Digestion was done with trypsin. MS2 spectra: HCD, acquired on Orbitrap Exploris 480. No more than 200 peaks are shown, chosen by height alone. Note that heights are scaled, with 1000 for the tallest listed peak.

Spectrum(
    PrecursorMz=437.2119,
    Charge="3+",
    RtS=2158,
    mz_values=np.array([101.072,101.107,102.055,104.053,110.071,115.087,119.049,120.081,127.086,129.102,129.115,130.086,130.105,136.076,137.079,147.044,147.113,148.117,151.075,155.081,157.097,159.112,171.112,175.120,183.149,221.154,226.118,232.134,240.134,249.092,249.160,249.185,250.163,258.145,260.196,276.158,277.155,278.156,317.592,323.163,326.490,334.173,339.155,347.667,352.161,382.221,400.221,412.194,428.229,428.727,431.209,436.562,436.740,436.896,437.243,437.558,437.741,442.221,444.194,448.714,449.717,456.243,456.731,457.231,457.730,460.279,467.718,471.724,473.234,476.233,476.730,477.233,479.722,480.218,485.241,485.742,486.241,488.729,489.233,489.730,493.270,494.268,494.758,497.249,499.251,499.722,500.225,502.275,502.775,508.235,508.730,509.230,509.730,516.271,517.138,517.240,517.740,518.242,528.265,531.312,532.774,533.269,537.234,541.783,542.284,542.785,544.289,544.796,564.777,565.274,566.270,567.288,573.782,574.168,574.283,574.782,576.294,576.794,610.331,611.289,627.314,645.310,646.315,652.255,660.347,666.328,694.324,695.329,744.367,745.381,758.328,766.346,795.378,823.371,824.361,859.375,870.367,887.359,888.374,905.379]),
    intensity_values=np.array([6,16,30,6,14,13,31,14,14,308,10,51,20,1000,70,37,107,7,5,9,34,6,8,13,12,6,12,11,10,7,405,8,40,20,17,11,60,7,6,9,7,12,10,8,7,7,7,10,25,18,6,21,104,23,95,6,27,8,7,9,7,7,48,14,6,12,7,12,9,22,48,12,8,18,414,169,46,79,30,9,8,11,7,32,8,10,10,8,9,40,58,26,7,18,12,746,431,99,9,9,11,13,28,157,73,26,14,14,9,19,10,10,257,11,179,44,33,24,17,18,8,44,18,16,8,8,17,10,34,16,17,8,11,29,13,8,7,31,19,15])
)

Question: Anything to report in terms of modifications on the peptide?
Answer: Yes. What should be reported: oxidation on M9.

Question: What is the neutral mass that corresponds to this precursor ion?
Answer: Mass (neutral) 1308.614 Da, computed as (m/z − 1.00728) × 3.

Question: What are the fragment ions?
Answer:
- 101.107: Imm-K
- 102.055: Imm-E
- 104.053: Imm-M
- 127.086: GP-CO internal
- 129.102: y1-H2O
- 129.115: Imm-R
- 130.086: y1-NH3
- 130.105: y1-H2O 13C
- 136.076: Imm-Y
- 137.079: Imm-Y 13C
- 147.113: y1
- 148.117: y1 13C
- 155.081: GP internal
- 171.112: LG internal
- 226.118: GPA internal
- 249.160: a2
- 250.163: a2 13C
- 258.145: y2-H2O
- 276.158: y2
- 277.155: b2
- 278.156: b2 13C
- 334.173: b3
- 382.221: GPAR internal
- 431.209: precursor-H2O+++
- 456.731: y8-CH4SO++
- 457.231: y8-CH4SO++ 13C
- 457.730: y8-CH4SO++ 13C2
- 473.234: y4-CH4SO
- 479.722: y8-H2O++
- 480.218: y8-NH3++
- 485.241: y9-CH4SO++
- 485.742: y9-CH4SO++ 13C
- 486.241: y9-CH4SO++ 13C2
- 488.729: y8++
- 489.233: y8++ 13C
- 489.730: y8++ 13C2
- 508.235: y9-H2O++
- 508.730: b9-H2O++
- 509.230: b9-H2O++ 13C
- 509.730: b9-H2O++ 13C2
- 517.240: y9++
- 517.740: y9++ 13C
- 518.242: y9++ 13C2
- 537.234: y4
- 541.783: y10-CH4SO++
- 542.284: y10-CH4SO++ 13C
- 542.785: y10-CH4SO++ 13C2
- 564.777: y10-H2O++
- 565.274: y10-NH3++
- 573.782: y10++
- 574.283: y10++ 13C
- 574.782: y10++ 13C2
- 652.255: y5
- 744.367: y6-CH4SO

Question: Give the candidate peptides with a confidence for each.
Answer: YLGPARDNM(+15.99)EK [99%]

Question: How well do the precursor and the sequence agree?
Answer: Compared with the calculated m/z (437.2117), the error amounts to +0.5 ppm.